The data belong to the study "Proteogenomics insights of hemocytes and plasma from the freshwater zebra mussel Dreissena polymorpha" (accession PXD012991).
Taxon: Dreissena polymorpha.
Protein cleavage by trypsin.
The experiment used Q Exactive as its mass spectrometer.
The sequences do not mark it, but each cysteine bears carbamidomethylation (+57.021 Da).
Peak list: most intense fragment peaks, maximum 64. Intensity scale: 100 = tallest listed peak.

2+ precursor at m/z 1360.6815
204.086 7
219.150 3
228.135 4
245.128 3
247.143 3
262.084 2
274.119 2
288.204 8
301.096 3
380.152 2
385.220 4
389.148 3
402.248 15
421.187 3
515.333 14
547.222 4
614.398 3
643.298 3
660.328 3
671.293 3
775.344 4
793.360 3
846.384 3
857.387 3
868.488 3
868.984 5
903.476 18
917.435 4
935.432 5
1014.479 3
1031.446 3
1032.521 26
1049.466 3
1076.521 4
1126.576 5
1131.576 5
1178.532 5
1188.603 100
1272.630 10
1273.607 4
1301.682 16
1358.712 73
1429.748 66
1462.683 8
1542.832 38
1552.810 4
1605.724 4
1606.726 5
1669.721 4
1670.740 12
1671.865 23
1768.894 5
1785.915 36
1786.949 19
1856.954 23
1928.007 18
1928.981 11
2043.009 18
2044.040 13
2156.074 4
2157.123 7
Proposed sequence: FVGTCLDAANELAGIGVECEVINLR
Match confidence: 90%
Molecular formula: C116H190N32O39S2
Calculated monoisotopic mass: 2719.3309 Da
Precursor mass error: +6.4 ppm
Share of listed intensity explained: 79%
Source protein: Pyruvate dehydrogenase E1 component subunit beta (DPMN_000470, A0A9D4MHE8)
Taxon: Dreissena polymorpha
Fragment matches: a2 219.150 | int. IN 228.135 | b2 247.143 | int. TC 262.084 | y2 288.204 | y3-NH3 385.220 | int. CLD 389.148 | y3 402.248 | y4 515.333 | y5 614.398 | b6-H2O 660.328 | b7-H2O 775.344 | b7 793.360 | b8-H2O 846.384 | y7 903.476 | b9-H2O 917.435 | b9 935.432 | b10-H2O 1031.446 | y8 1032.521 | b10 1049.466 | y9 1131.576 | b11 1178.532 | y10 1188.603 | b12-H2O 1273.607 | y11 1301.682 | y12 1358.712 | y13 1429.748 | y14 1542.832 | y15 1671.865 | y16-NH3 1768.894 | y16 1785.915 | y17 1856.954 | y18 1928.007 | y19 2043.009 | y20 2156.074